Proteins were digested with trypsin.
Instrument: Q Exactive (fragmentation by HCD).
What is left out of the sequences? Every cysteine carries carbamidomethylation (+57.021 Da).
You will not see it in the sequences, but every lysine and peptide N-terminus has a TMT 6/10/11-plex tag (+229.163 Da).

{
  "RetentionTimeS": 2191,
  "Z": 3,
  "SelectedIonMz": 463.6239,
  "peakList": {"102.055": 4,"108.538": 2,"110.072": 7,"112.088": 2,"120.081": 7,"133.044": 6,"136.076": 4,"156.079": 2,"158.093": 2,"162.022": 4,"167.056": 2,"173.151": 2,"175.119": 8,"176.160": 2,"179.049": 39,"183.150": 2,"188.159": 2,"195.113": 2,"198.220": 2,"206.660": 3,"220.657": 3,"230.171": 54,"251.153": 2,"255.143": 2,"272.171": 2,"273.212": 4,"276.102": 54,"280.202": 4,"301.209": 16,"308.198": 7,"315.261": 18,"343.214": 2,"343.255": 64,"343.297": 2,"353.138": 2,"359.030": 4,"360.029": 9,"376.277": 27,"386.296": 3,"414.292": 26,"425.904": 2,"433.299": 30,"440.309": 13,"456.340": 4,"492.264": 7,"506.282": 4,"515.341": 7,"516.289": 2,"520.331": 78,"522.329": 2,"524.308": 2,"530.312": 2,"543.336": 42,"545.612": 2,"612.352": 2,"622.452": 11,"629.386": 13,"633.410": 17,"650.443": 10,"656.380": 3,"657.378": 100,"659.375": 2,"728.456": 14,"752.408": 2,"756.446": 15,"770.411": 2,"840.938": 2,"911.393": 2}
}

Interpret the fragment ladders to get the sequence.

The uncharged mass of the precursor at m/z 463.6239 (3+) is 1387.850 Da.

y ladder, starting at 19.018 for water plus a proton, read from the C-terminus:
y1 376.277: +357.259 = K(+229.16)
y2 433.299: +57.022 = G
y3 520.331: +87.032 = S
y4 633.410: +113.079 = L/I
Spacing between the final y ion and MH+: 755.45 = an open gap

With a proton (1.007) as the starting point, the b ladder from the N-terminus reads:
b1 301.209: +300.202 = A with the terminal +229.16
b2 414.292: +113.083 = L/I
b3 543.336: +129.044 = E
b4 657.378: +114.042 = N
b5 756.446: +99.068 = V

The matched sequence, ALENVLSGK, has a theoretical mass of 1387.844 Da. Telling L from I takes more than these masses.

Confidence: very high, 99%
Annotated peaks: 102.055 -> imm(E), 230.171 -> tag ion, 273.212 -> a1, 301.209 -> b1, 376.277 -> y1, 386.296 -> a2, 414.292 -> b2, 433.299 -> y2, 515.341 -> a3, 520.331 -> y3, 543.336 -> b3, 629.386 -> a4, 633.410 -> y4, 657.378 -> b4, 728.456 -> a5, 756.446 -> b5